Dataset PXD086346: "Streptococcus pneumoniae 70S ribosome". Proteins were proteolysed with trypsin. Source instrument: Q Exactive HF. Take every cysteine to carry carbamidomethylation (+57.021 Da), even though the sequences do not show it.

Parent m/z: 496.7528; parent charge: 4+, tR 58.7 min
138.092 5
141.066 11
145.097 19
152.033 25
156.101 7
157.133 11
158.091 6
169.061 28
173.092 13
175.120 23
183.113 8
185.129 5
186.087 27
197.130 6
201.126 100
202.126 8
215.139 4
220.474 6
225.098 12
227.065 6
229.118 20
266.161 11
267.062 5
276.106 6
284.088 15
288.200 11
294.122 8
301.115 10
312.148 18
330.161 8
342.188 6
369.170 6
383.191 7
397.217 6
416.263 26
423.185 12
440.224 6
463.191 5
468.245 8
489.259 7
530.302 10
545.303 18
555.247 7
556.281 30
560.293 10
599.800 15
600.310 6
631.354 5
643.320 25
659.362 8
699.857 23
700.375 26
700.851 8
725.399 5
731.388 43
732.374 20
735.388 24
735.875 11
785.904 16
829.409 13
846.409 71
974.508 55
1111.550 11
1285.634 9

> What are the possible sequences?
  GQDLTALSSHKDWEQIR: 0.99

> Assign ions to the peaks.
- 175.12: y1 +R
- 288.20: y2 +I
- 416.26: y3 +Q
- 545.30: y4 +E
- 731.39: y5 +W
- 846.41: y6 +D
- 974.51: y7 +K
- 1111.55: y8 +H
- 556.28: y8^2
- 599.80: y9^2 +S
- 1285.63: y10 +S
- 643.32: y10^2
- 699.86: y11^2 +L
- 735.39: y12^2 +A
- 785.90: y13^2 +T
- 600.31: y15^3 +DL
- 186.09: b2 +GQ
- 301.12: b3 +D
- 169.06: b2-NH3
- 284.09: b3-NH3
- 158.09: a2
- 145.10: int TA-CO
- 157.13: int AL-CO
- 173.09: int TA
- 185.13: int AL
- 197.13: int LT-H2O
- 215.14: int LT
- 225.10: int SH
- 229.12: int DL
- 266.16: int HK
- 440.22: int SSHK
Likely co-fragmented peptide: RGQFAVEGINQLR/3 at m/z 496.61, with b3 342.19, b4 489.26, y4 530.30, b5 560.29, b6 659.36